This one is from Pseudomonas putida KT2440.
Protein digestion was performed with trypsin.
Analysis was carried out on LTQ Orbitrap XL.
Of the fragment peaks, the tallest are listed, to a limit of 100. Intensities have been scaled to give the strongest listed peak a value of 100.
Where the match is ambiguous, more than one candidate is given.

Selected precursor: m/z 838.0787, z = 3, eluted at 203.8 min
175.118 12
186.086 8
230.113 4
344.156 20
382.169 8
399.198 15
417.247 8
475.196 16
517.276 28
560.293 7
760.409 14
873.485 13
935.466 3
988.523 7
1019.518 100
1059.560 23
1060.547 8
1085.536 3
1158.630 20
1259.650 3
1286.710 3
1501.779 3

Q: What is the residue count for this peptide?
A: 24 residues long.

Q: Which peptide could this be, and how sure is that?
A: {"SAANMPAGFTDYKVADISLAAWGR": "secure"}

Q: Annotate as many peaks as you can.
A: y1 +R at 175.118, y5 at 560.293, y7 +SL at 760.409, y8 +I at 873.485, y9 +D at 988.523, y10 +A at 1059.560, y11 +V at 1158.630, y12 +K at 1286.710, y17++ at 935.466, y19++ +PA at 1019.518, b3 +SAA at 230.113, b4 +N at 344.156, b5 +M at 475.196, internal AN at 186.086

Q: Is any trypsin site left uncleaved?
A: The count is 1, after K13.